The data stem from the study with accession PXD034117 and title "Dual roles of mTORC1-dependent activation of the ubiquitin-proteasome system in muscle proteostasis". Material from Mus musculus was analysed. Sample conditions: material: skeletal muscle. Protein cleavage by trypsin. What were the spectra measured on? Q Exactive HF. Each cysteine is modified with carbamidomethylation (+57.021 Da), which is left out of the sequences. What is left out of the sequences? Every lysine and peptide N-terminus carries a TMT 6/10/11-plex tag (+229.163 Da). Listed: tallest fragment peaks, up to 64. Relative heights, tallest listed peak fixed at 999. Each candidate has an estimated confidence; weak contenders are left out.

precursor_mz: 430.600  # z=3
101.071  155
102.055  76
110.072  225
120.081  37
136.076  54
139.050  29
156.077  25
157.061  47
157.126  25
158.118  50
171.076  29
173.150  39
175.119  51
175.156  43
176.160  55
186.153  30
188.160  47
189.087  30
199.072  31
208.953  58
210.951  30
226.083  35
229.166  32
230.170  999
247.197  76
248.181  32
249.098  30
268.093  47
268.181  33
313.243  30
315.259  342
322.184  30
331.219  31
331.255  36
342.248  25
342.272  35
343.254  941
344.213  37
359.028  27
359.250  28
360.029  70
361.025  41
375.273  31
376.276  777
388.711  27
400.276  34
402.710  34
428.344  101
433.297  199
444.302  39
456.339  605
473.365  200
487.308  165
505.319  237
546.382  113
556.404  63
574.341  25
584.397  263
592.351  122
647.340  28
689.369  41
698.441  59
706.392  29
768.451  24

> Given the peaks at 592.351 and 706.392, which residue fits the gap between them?
gap=114.041; residue=asparagine (N); residue mass=114.043

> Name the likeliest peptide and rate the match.
LLQNSEK
Assignment confidence: 0.99
Alternative assignments: none in contention

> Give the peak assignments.
  101.071 Q immonium
  102.055 E immonium
  230.170 cleaved tag
  315.259 a1
  343.254 b1
  359.250 y1-NH3
  376.276 y1
  428.344 a2
  456.339 b2
  487.308 y2-H2O
  505.319 y2
  556.404 a3
  574.341 y3-H2O
  584.397 b3
  592.351 y3
  689.369 y4-NH3
  698.441 b4
  706.392 y4
  768.451 b5-NH3